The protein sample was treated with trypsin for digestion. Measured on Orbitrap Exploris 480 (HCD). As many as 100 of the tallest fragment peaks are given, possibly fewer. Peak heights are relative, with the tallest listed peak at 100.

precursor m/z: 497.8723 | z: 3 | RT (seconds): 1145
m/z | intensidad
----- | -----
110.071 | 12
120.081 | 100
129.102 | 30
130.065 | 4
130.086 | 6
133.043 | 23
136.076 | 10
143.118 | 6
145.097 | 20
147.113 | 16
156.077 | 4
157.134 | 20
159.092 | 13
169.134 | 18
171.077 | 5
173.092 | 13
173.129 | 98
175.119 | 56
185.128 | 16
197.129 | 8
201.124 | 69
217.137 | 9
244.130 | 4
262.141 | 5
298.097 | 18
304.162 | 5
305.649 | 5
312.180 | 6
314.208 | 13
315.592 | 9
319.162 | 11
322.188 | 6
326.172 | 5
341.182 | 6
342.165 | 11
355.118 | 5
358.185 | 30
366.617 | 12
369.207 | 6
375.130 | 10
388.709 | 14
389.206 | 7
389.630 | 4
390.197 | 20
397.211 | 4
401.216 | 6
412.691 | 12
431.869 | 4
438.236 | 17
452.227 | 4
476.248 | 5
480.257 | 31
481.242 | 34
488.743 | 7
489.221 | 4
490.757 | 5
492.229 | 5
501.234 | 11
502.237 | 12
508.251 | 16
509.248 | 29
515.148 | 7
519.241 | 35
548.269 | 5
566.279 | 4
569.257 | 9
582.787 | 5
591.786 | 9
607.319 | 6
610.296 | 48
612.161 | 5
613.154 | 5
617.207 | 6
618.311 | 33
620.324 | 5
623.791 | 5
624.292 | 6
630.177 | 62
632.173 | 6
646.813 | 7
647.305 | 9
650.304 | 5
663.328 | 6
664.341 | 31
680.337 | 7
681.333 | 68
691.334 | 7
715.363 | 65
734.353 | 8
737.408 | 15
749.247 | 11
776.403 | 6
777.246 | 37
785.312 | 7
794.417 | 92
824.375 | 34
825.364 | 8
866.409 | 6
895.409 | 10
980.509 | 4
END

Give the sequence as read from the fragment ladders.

The uncharged mass of the precursor at m/z 497.8723 (3+) is 1490.595 Da.

y series, reading in from the C-terminus, initial value water plus a proton (19.018):
y1 147.113: +128.095 = K
y2 262.141: +115.028 = D
y3 319.162: +57.021 = G
y4 390.197: +71.035 = A
y5 519.241: +129.044 = E
y6 618.311: +99.070 = V
y7 715.363: +97.052 = P
Step from the final y ion to the whole peptide (MH+): 776.24 = a gap, left open

b ions read from the N-terminal end; the starting point is a proton (1.007):
b2 298.097: +297.090 = a gap (could be C(+57.02) + H, in either order)
b3 355.118: +57.021 = G
b4 515.148: +160.030 = C(+57.02)
b5 630.177: +115.029 = D
b6 777.246: +147.069 = F

Together the steps give (297.090 Da)GC(cam)DFPVEAGDK, with each open stretch written as its mass.

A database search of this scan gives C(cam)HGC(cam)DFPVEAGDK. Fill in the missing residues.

C(cam)H weighs 297.090, for the gap of 297.090.
Calculated mass 1490.592 Da; observed 1490.595 Da.

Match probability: 99%
Fragment matches: 110.071 immonium H, 120.081 immonium F, 129.102 y1-H2O, 130.086 y1-NH3, 133.043 a1, 147.113 y1, 244.130 y2-H2O, 262.141 y2, 298.097 b2, 315.592 b5++, 319.162 y3, 326.172 int PVE, 355.118 b3, 358.185 y7++, 390.197 y4, 397.211 int PVEA, 501.234 y5-H2O, 515.148 b4, 519.241 y5, 569.257 int PVEAGD, 612.161 b5-H2O, 618.311 y6, 630.177 b5, 715.363 y7, 749.247 a6, 777.246 b6
Another precursor seems to contribute: TAC(cam)GVGEFR/2 at m/z 498.73, with 173.092 b2, 175.119 y1, 322.188 y2, 508.251 y4, 607.319 y5, 664.341 y6, 824.375 y7, 895.409 y8